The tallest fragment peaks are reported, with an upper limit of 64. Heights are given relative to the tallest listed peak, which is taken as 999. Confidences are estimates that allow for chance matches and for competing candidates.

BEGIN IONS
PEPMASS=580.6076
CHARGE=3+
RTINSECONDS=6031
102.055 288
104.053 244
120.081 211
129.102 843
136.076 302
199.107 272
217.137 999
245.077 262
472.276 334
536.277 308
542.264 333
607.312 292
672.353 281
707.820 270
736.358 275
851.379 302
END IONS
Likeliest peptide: MIESVVETDEALM(ox)EK
Reliability: strong
Modified residues: oxidation on M13; Chemical formula: C72H122N16O29S2; Monoisotopic mass: 1738.8005 Da; Error: +0.3 ppm; Matched intensity: 82%; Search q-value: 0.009; Protein: Elongation factor G (fusA, B9L7K0); Observed mass: 1738.801 Da; Order not fixed by the main ion series: M1-T8, L12-K15
Annotation:
ion	m/z
y4	536.277
y5	607.312
y6	736.358
y7	851.379
y1-H2O	129.102
y4-CH4SO	472.276
y6-CH4SO	672.353
b5-H2O	542.264
a2	217.137
int DE	245.077
Imm-E	102.055
Imm-M	104.053

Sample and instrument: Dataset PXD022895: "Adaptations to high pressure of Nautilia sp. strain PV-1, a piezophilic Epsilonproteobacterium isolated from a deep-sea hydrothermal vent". Source species: Nautilia sp. PV-1. The sample: strain: PV-1; material: cells; genome: NZ_CP026530. The digestion used trypsin. Spectrometer: Q Exactive HF.